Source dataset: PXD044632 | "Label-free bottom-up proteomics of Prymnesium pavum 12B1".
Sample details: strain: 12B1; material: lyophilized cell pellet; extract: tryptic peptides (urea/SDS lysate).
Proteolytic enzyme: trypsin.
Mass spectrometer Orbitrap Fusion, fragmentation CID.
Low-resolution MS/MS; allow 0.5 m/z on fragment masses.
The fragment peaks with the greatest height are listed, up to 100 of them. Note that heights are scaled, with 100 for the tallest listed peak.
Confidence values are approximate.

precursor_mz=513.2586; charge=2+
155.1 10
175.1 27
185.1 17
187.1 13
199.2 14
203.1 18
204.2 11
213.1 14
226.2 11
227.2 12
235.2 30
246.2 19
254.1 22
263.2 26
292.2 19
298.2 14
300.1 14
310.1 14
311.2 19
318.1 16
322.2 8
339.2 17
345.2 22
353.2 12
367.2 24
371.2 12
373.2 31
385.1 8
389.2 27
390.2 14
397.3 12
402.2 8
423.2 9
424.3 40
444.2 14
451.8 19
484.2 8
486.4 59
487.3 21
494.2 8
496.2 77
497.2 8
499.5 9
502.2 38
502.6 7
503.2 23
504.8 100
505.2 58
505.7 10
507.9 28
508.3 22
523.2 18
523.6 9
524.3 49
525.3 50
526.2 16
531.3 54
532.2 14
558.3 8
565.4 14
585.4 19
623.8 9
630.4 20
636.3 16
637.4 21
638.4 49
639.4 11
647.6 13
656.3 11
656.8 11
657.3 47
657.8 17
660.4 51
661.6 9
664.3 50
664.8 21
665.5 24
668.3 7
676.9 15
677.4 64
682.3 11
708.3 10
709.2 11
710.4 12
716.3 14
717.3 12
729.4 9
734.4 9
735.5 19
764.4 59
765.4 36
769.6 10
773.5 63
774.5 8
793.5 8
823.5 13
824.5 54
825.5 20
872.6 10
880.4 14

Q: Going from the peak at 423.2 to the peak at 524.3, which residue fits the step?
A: The interval measures 101.1 and matches threonine (T), residue mass 101.0.

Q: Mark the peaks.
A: 310.1 y2 | 423.2 y3 | 524.3 y4 | 637.4 y5 | 708.3 y6 | 823.5 y7 | 203.1 b2 | 318.1 b3 | 389.2 b4 | 502.2 b5 | 716.3 b7 | 292.2 y2-18 | 185.1 b2-18 | 300.1 b3-18 | 371.2 b4-18 | 484.2 b5-18 | 175.1 a2

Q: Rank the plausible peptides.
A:
1. DSDAITLYK: very strong, 99%

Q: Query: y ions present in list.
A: y2, y3, y4, y5, y6 and y7.

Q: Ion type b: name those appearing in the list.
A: b2, b3, b4, b5 and b7.

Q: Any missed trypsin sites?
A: It has none.